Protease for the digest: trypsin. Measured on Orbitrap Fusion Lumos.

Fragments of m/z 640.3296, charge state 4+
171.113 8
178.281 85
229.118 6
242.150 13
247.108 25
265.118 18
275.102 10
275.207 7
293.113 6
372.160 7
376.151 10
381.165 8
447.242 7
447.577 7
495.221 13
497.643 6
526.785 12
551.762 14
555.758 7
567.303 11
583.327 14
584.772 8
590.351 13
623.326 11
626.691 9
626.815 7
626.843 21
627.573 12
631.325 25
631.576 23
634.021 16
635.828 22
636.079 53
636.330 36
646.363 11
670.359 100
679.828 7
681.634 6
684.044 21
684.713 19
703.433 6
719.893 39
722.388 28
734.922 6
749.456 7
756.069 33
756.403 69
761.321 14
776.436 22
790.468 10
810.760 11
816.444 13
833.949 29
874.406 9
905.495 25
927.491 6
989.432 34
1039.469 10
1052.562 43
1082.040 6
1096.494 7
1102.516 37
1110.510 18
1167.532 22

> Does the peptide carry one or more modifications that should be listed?
No modifications to list.

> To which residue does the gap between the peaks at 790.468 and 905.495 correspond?
Taking the difference yields 115.027, in agreement with aspartate (D), residue mass 115.027.

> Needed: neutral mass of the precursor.
The neutral mass is 2557.289 Da, from (m/z − 1.00728) × 4.

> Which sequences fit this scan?
EYTDNRIDLVSSIFDSISEVKK
Est. probability: 0.99
Other possibilities: -

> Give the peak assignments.
internal-ID = 229.118; a_2 = 265.118; b_2-H2O = 275.102; y_2 = 275.207; b_2 = 293.113; b_3-H2O = 376.151; b_6-H2O++ = 381.165; y_12+++ = 447.242; y_12+++ iso1 = 447.577; b_8-H2O++ = 495.221; y_9++ = 526.785; b_9-H2O++ = 551.762; y_20++++ = 567.303; y_10++ = 583.327; y_5 = 590.351; y_11++ = 626.843; parent-H2O++++ = 635.828; parent-NH3++++ = 636.079; parent-NH3++++ iso1 = 636.330; y_12++ = 670.359; y_18+++ = 684.044; y_6 = 703.433; y_13++ = 719.893; y_19+++ = 722.388; y_20+++ = 756.069; y_20+++ iso1 = 756.403; b_6-H2O = 761.321; y_14++ = 776.436; y_7 = 790.468; y_15++ = 833.949; b_7-H2O = 874.406; y_8 = 905.495; b_8-H2O = 989.432; y_9 = 1052.562; b_9-H2O = 1102.516